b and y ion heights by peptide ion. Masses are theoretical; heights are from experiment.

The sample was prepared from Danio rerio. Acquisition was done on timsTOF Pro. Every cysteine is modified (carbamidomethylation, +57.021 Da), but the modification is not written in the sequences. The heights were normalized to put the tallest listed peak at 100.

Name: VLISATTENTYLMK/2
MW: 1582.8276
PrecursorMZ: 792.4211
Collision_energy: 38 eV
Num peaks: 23
213.160 8 b(2)
278.153 12 y(2)
326.244 13 b(3)
391.237 20 y(3)
413.276 28 b(4)
484.313 16 b(5)
554.301 14 y(4)
585.361 15 b(6)
655.348 14 y(5)
686.408 5 b(7)
769.391 29 y(6)
815.451 8 b(8)
898.434 35 y(7)
929.494 2 b(9)
999.482 61 y(8)
1030.542 20 b(10)
1100.529 100 y(9)
1171.566 39 y(10)
1193.605 6 b(11)
1258.598 75 y(11)
1306.689 2 b(12)
1371.682 21 y(12)
1484.766 2 y(13)

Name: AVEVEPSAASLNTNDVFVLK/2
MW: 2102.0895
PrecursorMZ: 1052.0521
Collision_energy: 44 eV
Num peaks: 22
260.197 12 y(2)
300.155 37 b(3)
359.265 29 y(3)
399.224 81 b(4)
506.334 26 y(4)
528.266 100 b(5)
605.402 18 y(5)
625.319 29 b(6)
712.351 21 b(7)
720.429 13 y(6)
783.388 24 b(8)
834.472 6 y(7)
854.425 49 b(9)
935.520 14 y(8)
941.457 6 b(10)
1049.563 44 y(9)
1054.542 7 b(11)
1162.647 20 y(10)
1168.584 12 b(12)
1249.679 27 y(11)
1320.716 12 y(12)
1575.838 7 y(15)

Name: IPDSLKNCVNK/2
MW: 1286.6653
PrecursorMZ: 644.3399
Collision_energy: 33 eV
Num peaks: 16
261.156 90 y(2)
326.171 100 b(3)
360.224 63 y(3)
413.203 69 b(4)
520.255 39 y(4)
526.287 84 b(5)
634.298 75 y(5)
654.382 59 b(6)
762.393 82 y(6)
768.425 47 b(7)
875.477 49 y(7)
928.456 71 b(8)
962.509 22 y(8)
1027.524 84 b(9)
1077.536 73 y(9)
1174.589 24 y(10)

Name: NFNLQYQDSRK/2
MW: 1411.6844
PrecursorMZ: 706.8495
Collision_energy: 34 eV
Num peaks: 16
262.119 63 b(2)
303.214 18 y(2)
376.162 88 b(3)
390.246 100 y(3)
489.246 63 b(4)
505.273 74 y(4)
617.304 54 b(5)
633.331 19 y(5)
780.367 35 b(6)
796.395 70 y(6)
908.426 37 b(7)
924.453 44 y(7)
1023.453 17 b(8)
1037.537 27 y(8)
1151.580 26 y(9)
1266.586 7 b(10)

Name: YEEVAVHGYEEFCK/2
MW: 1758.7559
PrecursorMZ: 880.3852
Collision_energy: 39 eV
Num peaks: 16
293.113 72 b(2)
307.143 100 y(2)
422.156 54 b(3)
454.212 53 y(3)
521.224 65 b(4)
583.254 39 y(4)
592.261 62 b(5)
691.330 11 b(6)
712.297 54 y(5)
828.389 32 b(7)
875.360 26 y(6)
885.410 31 b(8)
932.382 26 y(7)
1069.441 26 y(8)
1168.509 11 y(9)
1453.627 12 b(12)

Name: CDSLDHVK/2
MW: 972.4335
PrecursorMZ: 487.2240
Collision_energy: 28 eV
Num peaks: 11
246.181 39 y(2)
276.065 20 b(2)
363.097 46 b(3)
383.240 50 y(3)
498.267 52 y(4)
591.208 15 b(5)
611.351 39 y(5)
698.383 100 y(6)
728.267 22 b(6)
813.410 41 y(7)
827.335 31 b(7)

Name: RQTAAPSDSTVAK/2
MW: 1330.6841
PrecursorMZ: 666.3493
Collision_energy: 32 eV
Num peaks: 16
285.167 16 b(2)
317.218 38 y(3)
418.266 27 y(4)
457.252 19 b(4)
505.298 81 y(5)
528.289 100 b(5)
625.342 7 b(6)
712.374 26 b(7)
804.410 22 y(8)
827.401 41 b(8)
914.433 7 b(9)
946.484 10 y(10)
1015.480 15 b(10)
1114.549 13 b(11)
1175.590 7 y(12)
1185.586 16 b(12)

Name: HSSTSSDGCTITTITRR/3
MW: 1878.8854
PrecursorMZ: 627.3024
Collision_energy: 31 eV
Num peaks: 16
225.098 48 b(2)
374.227 68 y(6)++
413.178 25 b(4)
460.164 8 b(9)++
587.242 8 b(6)
589.819 42 y(10)++
690.849 10 y(12)++
702.269 21 b(7)
734.365 100 y(13)++
747.447 41 y(6)
759.290 43 b(8)
784.888 48 y(14)++
828.404 43 y(15)++
853.394 29 b(16)++
871.921 66 y(16)++
961.579 9 y(8)

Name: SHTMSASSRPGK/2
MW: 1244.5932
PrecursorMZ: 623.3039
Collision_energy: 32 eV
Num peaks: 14
225.098 62 b(2)
301.187 97 y(3)
326.146 100 b(3)
457.186 72 b(4)
457.288 37 y(4)
544.218 72 b(5)
544.320 68 y(5)
615.255 35 b(6)
631.352 100 y(6)
702.389 68 y(7)
789.421 82 y(8)
920.462 65 y(9)
945.421 30 b(9)
1021.510 42 y(10)

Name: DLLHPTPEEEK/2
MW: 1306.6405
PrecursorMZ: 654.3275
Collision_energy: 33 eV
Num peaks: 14
229.118 30 b(2)
276.155 32 y(2)
342.202 55 b(3)
405.198 35 y(3)
479.261 100 b(4)
576.314 7 b(5)
631.293 54 y(5)
677.362 12 b(6)
732.341 21 y(6)
774.414 9 b(7)
829.394 49 y(7)
903.457 8 b(8)
966.453 25 y(8)
1032.500 29 b(9)

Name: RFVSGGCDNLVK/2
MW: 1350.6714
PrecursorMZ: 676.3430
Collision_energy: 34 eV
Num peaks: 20
246.181 32 y(2)
304.177 37 b(2)
359.265 26 y(3)
403.245 46 b(3)
473.308 100 y(4)
490.277 59 b(4)
547.299 43 b(5)
588.335 56 y(5)
604.320 26 b(6)
748.366 15 y(6)
764.351 8 b(7)
805.387 28 y(7)
862.409 10 y(8)
879.378 46 b(8)
949.441 14 y(9)
993.421 46 b(9)
1048.509 23 y(10)
1106.505 17 b(10)
1195.578 19 y(11)
1205.573 36 b(11)

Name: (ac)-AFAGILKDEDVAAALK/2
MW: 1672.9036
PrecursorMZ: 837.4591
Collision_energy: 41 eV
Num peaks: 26
260.197 30 y(2)
261.123 44 b(2)
331.234 33 y(3)
332.160 100 b(3)
389.182 81 b(4)
402.271 50 y(4)
473.308 19 y(5)
502.266 47 b(5)
572.377 31 y(6)
615.350 26 b(6)
687.404 12 y(7)
743.445 7 b(7)
816.446 27 y(8)
858.472 6 b(8)
931.473 24 y(9)
987.515 17 b(9)
1059.568 18 y(10)
1102.542 11 b(10)
1172.652 14 y(11)
1201.610 11 b(11)
1272.647 3 b(12)
1285.736 9 y(12)
1342.758 8 y(13)
1343.684 8 b(13)
1413.795 13 y(14)
1414.721 7 b(14)

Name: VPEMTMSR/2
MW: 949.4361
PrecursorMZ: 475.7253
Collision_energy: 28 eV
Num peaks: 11
197.128 1 b(2)
262.151 2 y(2)
326.171 4 b(3)
393.191 10 y(3)
457.212 1 b(4)
494.239 27 y(4)
558.259 1 b(5)
625.280 65 y(5)
689.300 1 b(6)
754.322 100 y(6)
851.375 27 y(7)

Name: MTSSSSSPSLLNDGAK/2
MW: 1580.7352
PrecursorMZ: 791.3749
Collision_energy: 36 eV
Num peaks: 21
233.095 17 b(2)
320.127 50 b(3)
390.198 100 y(4)
407.159 25 b(4)
494.192 39 b(5)
504.241 75 y(5)
581.224 39 b(6)
617.325 37 y(6)
668.256 59 b(7)
730.409 9 y(7)
765.308 38 b(8)
817.441 9 y(8)
852.340 31 b(9)
914.494 55 y(9)
965.424 11 b(10)
1001.526 44 y(10)
1078.509 41 b(11)
1088.558 20 y(11)
1175.590 19 y(12)
1262.622 18 y(13)
1349.654 23 y(14)